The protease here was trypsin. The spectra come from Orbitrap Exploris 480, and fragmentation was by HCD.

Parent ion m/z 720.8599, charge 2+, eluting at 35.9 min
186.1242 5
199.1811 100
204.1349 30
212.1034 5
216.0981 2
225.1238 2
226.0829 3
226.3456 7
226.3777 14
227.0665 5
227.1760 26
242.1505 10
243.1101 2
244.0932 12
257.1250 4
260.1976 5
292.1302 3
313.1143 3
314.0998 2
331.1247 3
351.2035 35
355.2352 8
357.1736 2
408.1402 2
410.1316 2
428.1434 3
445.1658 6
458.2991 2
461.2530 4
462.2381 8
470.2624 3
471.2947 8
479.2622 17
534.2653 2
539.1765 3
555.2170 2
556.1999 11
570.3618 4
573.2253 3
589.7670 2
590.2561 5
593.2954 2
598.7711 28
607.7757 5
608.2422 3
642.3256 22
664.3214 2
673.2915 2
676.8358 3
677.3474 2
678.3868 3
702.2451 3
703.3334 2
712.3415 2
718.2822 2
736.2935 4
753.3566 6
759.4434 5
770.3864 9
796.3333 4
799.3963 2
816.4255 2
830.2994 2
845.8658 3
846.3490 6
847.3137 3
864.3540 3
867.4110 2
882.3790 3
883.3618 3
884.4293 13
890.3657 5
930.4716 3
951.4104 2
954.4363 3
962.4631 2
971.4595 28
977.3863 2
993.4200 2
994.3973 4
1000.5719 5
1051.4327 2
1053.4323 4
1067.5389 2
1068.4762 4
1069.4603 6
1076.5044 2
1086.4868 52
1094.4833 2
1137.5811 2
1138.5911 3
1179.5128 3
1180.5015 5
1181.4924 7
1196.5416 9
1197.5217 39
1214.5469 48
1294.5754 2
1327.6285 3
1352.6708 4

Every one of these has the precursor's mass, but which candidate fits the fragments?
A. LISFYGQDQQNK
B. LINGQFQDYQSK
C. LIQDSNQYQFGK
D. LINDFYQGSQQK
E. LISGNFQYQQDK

C. Matched b and y ions: 5 for A, 5 for B, 17 for C, 5 for D and 5 for E.

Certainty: confident
Ion assignments:
y2-H2O 186.1242
a2 199.1811
y2 204.1349
QD-CO internal 216.0981
b2 227.1760
IQ internal 242.1505
NQ internal 243.1101
QD internal 244.0932
QY internal 292.1302
QDS-H2O internal 313.1143
QDS internal 331.1247
y3 351.2035
b3 355.2352
QDSN internal 445.1658
y4-H2O 461.2530
y4-NH3 462.2381
b4 470.2624
y4 479.2622
y10-H2O^2+ 598.7711
y10^2+ 607.7757
y5 642.3256
y11^2+ 664.3214
parent-NH3^2+ 712.3415
y6-NH3 753.3566
y6 770.3864
b7 799.3963
y7 884.4293
y8-NH3 954.4363
b8 962.4631
y8 971.4595
y9-H2O 1068.4762
y9-NH3 1069.4603
y9 1086.4868
y10-H2O 1196.5416
y10-NH3 1197.5217
y10 1214.5469
y11 1327.6285
Probable second peptide in the scan: KYEDIC(+57.02)PSTHNMDVPNIK, charge 3, m/z 721.01; its peaks: y2 260.1976, y4 471.2947, y5 570.3618, y7 816.4255, y8 930.4716, y9 1067.5389, b9 1094.4833, y12 1352.6708